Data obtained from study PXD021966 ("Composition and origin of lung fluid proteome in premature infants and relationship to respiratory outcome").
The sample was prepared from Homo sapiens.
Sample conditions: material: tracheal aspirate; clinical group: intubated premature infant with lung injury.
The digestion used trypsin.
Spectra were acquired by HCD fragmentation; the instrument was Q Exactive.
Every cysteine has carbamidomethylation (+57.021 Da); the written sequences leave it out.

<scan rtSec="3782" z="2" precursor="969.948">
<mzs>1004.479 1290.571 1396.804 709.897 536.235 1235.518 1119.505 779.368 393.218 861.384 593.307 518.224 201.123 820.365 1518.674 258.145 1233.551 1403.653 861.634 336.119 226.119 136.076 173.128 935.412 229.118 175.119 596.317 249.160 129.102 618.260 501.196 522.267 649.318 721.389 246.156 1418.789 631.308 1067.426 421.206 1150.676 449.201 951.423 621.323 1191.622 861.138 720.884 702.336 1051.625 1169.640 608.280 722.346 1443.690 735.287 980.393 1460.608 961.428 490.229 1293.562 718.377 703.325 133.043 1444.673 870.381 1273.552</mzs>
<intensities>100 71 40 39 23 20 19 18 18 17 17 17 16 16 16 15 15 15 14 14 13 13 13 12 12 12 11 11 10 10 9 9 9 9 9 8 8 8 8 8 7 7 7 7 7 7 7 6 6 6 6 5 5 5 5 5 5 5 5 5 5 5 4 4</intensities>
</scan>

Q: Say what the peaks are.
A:
| m/z | ion |
|---|---|
| 136.076 | immonium Y |
| 173.128 | a2 |
| 175.119 | y1 |
| 201.123 | b2 |
| 226.119 | int(PQ) |
| 229.118 | int(DI) |
| 246.156 | y2 |
| 258.145 | b3 |
| 336.119 | int(GYD) |
| 421.206 | b4 |
| 449.201 | int(LGYD) |
| 518.224 | b5-18 |
| 522.267 | y4 |
| 536.235 | b5 |
| 593.307 | y5 |
| 621.323 | a6 |
| 631.308 | b6-18 |
| 649.318 | b6 |
| 702.336 | y13^2 |
| 722.346 | y6 |
| 779.368 | y7 |
| 935.412 | b9 |
| 961.428 | precursor-17^2 |
| 1004.479 | y9 |
| 1119.505 | y10 |
| 1233.551 | y11 |
| 1273.552 | y12-17 |
| 1290.571 | y12 |
| 1403.653 | y13 |
| 1518.674 | y14 |

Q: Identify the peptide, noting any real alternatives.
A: {"SLGYDIGNDPQGEAEFAR": 0.99}

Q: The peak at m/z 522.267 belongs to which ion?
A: m/z 522.267 is due to y4, that is, the last 4 residues (EFAR), charge 1+.

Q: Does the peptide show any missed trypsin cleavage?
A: Zero missed sites.

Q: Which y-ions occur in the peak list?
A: y1, y2, y4, y5, y6, y7, y9, y10, y11, y12, y13 and y14.